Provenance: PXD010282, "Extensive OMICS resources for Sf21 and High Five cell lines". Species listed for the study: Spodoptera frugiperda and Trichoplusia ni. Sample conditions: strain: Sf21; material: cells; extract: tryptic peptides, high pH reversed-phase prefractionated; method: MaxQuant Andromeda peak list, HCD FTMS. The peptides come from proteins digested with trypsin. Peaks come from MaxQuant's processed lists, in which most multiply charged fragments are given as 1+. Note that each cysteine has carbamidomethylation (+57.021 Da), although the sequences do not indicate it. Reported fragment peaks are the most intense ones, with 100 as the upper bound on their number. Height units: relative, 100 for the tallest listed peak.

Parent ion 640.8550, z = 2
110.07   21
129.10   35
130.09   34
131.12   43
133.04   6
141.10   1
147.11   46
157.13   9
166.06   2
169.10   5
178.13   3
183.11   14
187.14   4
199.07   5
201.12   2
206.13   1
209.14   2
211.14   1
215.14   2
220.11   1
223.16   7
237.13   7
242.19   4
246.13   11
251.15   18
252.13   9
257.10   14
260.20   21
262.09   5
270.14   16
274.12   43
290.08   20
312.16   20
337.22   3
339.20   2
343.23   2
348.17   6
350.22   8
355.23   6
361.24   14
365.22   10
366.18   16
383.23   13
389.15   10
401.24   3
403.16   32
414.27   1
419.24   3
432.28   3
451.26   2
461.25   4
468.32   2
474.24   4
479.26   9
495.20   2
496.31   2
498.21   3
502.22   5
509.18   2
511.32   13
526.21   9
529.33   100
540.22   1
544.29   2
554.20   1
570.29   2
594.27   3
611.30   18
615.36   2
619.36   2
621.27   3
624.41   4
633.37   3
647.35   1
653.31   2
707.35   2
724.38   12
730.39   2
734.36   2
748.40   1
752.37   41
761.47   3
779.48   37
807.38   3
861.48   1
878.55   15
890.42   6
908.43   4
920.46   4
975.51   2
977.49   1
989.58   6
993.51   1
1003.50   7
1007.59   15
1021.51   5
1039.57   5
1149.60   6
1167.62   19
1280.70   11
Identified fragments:
147.11 → y1
260.20 → y2
361.24 → y3
432.28 → y4
529.33 → y5
779.48 → y7
878.55 → y8
1007.59 → y9
1167.62 → y10
274.12 → b2
403.16 → b3
752.37 → b6
920.46 → b8
1021.51 → b9
129.10 → y1-H2O
130.09 → y1-NH3
242.19 → y2-H2O
343.23 → y3-H2O
414.27 → y4-H2O
511.32 → y5-H2O
624.41 → y6-H2O
761.47 → y7-H2O
989.58 → y9-H2O
1149.60 → y10-H2O
734.36 → b6-H2O
1003.50 → b9-H2O
246.13 → a2
724.38 → a6
993.51 → a9
1280.70 → prec
141.10 → int. PA-CO
169.10 → int. PA
187.14 → int. TL-CO
209.14 → int. VH-CO
211.14 → int. LP
215.14 → int. TL
223.16 → int. HL-CO
237.13 → int. VH
251.15 → int. HL
252.13 → int. PAT-H2O
262.09 → int. CE-CO
270.14 → int. PAT
290.08 → int. CE
348.17 → int. EVH-H2O
350.22 → int. VHL
366.18 → int. EVH
383.23 → int. LPAT
389.15 → int. CEV
419.24 → int. HLPA
479.26 → int. EVHL
526.21 → int. CEVH
110.07 → Imm-H
133.04 → Imm-C(cam)
Putative peptide: LCEVHLPATLK (0.99)
Mods: only the fixed ones; Formula: C57H97N15O16S; Theoretical neutral mass: 1279.6958 Da; Error: -0.3 ppm; Neutral mass: 1279.695 Da; Residues whose order the peaks leave open: H5-L6